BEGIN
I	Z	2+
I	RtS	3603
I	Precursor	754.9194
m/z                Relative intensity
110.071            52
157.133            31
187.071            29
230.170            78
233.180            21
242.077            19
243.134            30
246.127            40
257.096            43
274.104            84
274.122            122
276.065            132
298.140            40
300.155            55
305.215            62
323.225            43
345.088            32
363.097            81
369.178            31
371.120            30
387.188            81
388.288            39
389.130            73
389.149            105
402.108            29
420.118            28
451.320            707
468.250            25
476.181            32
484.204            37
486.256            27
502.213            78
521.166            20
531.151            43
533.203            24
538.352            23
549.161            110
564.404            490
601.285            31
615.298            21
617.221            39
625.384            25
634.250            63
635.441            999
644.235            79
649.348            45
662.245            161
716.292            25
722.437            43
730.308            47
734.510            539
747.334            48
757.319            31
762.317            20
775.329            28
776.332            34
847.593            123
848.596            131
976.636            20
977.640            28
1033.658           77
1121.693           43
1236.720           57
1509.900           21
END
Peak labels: y1 = 451.320, y2 = 564.404, y3 = 635.441, y4 = 734.510, y5 = 847.593, y6 = 976.636, y7 = 1033.658, b2 = 274.122, b3 = 389.149, b4 = 476.181, b5 = 533.203, b6 = 662.245, b7 = 775.329, b6-H2O = 644.235, b7-H2O = 757.319, a2 = 246.127, a6 = 634.250, a7 = 747.334, internal GE = 187.071, internal EL = 243.134, internal SGE = 274.104, internal C(+57.02)D = 276.065, internal GEL = 300.155, internal C(+57.02)DS-H2O = 345.088, internal C(+57.02)DS = 363.097, internal SGEL = 387.188, internal DSGE = 389.130, internal C(+57.02)DSG = 420.118, cleaved tag = 305.215, y5 M+1 = 848.596
Best hit: LC(+57.02)DSGELVAIK(+304.21) - firm
Modifications: carbamidomethylation on C2 and a TMTpro tag on K11
Calculated monoisotopic mass: 1507.8241 Da
Error: +0.1 ppm
Share of listed intensity explained: 78%
Cleavages seen: 9 of 10
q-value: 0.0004
Source protein: Glycogen synthase kinase-3 beta (Gsk3b, P18266)
Position in protein: 75-85
Protein's organism: Rattus norvegicus

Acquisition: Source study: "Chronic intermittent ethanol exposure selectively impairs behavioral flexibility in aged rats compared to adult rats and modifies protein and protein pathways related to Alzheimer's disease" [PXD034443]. Sample: Rattus norvegicus. The peptides result from digestion with trypsin. Instrument used: Q Exactive HF.